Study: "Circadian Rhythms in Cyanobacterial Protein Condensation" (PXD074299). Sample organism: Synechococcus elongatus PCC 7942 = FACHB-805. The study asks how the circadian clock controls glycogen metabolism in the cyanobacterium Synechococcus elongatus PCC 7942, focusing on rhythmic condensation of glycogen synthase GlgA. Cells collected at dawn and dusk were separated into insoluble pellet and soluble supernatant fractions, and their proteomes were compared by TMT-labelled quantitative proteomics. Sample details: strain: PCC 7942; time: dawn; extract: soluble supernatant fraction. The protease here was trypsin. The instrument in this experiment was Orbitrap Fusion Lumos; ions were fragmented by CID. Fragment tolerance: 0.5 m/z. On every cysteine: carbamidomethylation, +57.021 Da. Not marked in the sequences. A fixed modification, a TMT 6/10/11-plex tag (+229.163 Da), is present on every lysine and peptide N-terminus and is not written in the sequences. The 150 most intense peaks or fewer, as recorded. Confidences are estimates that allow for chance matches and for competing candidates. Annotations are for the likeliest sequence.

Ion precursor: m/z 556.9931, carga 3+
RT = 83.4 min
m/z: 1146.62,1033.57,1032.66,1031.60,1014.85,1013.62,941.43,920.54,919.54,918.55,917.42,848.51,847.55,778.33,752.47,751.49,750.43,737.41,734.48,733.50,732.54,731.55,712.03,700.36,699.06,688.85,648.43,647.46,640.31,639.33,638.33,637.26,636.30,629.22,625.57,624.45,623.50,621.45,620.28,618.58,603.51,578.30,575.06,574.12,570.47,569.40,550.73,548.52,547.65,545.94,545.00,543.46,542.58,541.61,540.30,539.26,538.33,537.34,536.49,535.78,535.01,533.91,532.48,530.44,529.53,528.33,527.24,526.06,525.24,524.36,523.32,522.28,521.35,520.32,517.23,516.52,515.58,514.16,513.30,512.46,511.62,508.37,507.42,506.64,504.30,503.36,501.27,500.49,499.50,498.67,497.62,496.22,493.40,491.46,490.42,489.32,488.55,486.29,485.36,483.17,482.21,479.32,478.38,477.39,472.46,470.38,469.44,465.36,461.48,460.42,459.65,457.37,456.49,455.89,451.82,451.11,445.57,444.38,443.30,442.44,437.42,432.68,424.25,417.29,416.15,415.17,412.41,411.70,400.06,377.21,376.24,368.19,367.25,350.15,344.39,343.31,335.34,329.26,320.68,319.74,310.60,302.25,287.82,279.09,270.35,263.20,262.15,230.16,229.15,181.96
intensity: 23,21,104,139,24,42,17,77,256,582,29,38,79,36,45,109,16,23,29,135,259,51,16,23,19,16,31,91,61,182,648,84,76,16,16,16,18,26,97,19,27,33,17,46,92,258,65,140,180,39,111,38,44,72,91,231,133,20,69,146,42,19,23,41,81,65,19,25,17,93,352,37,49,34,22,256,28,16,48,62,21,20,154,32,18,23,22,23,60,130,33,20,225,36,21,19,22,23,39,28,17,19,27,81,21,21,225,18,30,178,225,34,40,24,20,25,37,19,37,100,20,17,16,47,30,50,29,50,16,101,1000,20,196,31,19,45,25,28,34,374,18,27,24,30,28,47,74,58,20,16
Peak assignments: y1+ +K at 376.24, y2+ +M(ox) at 523.32, y3+ +D at 638.33, y3++ at 319.74, y4+ +L at 751.49, y5++ +A at 411.70, y6++ +N(deam) at 469.44, b1+ +L at 343.31, b3+ +LL at 569.40, b4+ +Y at 732.54, b5+ +N(deam) at 847.55, b6+ +A at 918.55, b6++ at 459.65, b7+ +L at 1031.60, b7++ at 516.52, b8+ +D at 1146.62, b9++ +M(ox) at 647.46, y3-H2O+ at 620.28, b7-H2O++ at 507.42, y1+ isotope at 377.21, y2+ isotope at 524.36, b3+ isotope at 570.47, y3-H2O+ isotope at 621.45, y3+ isotope at 639.33, b4+ isotope at 733.50, y4+ isotope at 752.47, b5+ isotope at 848.51, b6+ isotope at 919.54, b7+ isotope at 1032.66
Rank 1: LLLYN(deam)ALDM(ox)K
Confidence: 95%
Theoretical neutral mass: 1667.9574 Da; Bond coverage: 8 of 9; Stretches of unproven order: none